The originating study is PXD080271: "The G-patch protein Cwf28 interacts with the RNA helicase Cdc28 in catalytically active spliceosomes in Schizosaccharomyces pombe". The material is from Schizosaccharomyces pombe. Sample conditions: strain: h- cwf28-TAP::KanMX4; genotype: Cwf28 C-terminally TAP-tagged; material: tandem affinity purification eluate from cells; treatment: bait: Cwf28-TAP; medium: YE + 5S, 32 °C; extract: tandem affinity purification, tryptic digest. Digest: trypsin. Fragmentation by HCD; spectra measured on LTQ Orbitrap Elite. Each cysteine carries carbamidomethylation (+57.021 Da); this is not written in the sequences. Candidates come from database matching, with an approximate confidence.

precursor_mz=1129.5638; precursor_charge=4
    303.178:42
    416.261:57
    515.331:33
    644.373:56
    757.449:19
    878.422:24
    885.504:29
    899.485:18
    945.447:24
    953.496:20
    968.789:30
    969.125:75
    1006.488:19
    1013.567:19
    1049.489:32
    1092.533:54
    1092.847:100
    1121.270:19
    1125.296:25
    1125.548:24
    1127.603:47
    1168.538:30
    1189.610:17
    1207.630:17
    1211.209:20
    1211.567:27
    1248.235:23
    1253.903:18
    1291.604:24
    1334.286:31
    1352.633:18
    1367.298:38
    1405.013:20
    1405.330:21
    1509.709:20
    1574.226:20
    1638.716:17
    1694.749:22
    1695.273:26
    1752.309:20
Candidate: (+42.01)-ATLFHLIDVHGNEYQNVQDHSLQMALEELNQQIEVIQR
Confidence in the match: 0.90
Elemental formula: C197H308N56O64S; Precursor error: -0.6 ppm; Bonds covered: 14 of 37; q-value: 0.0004; Source protein: Protein slt1 (slt1, O13791); Position in protein: 2-39; Taxon: Schizosaccharomyces pombe; Stretches of unproven order: A1-D8, V9-H10, G11-A25, Q37-R38
Peak labels: 303.18 is y2, 416.26 is y3, 515.33 is y4, 644.37 is y5, 757.45 is y6, 885.50 is y7, 1013.57 is y8, 1127.60 is y9, 953.50 is b8, 1189.61 is b10, 968.79 is b25(3+), 1006.49 is b26(3+), 1049.49 is b27(3+), 1092.53 is b28(3+), 1334.29 is b34(3+), 1367.30 is b35(3+), 1405.01 is b36(3+), 1125.30 is precursor-NH3(4+), 969.13 is b25(3+)+i, 1125.55 is precursor-NH3(4+)+i